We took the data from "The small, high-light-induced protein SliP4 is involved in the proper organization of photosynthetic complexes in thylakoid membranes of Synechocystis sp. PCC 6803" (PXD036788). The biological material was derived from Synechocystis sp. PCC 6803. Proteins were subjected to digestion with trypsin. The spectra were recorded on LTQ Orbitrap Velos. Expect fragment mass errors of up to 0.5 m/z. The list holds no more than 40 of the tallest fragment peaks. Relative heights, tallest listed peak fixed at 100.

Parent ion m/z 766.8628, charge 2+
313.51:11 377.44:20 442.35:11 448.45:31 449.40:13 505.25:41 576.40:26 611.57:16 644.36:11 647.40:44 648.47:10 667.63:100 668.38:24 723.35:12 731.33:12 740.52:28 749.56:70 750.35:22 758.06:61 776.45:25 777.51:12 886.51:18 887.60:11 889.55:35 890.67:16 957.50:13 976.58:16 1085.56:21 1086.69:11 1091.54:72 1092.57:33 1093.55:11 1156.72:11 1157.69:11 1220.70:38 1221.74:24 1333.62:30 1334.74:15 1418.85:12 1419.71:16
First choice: AQLEN(deam)SLEAQASDR
Chance of being right: 0.99
Precursor mass error: -0.2 ppm | Cleavages seen: 10 of 13 | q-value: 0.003 | Source protein: NAD(P)H-quinone oxidoreductase subunit O (ndhO, P74771) | Position in protein: 16-29 | Neutral mass: 1531.711 Da
Fragment annotation: 667.63 -> y12++ | 1091.54 -> y10 | 758.06 -> precursor-H2O++ | 647.40 -> y6 | 1220.70 -> y11 | 889.55 -> y8 | 1092.57 -> y10 13C | 448.45 -> y4 | 1333.62 -> y12 | 740.52 -> b7-NH3 | 576.40 -> y5 | 776.45 -> y7 | 1221.74 -> y11 13C | 1085.56 -> b10 | 377.44 -> y3 | 886.51 -> b8 | 890.67 -> y8 13C | 976.58 -> y9 | 1334.74 -> y12 13C | 957.50 -> b9 | 777.51 -> y7 13C | 644.36 -> b6 | 1156.72 -> b11 | 887.60 -> b8 13C | 442.35 -> b4 | 1086.69 -> b10 13C | 648.47 -> y6 13C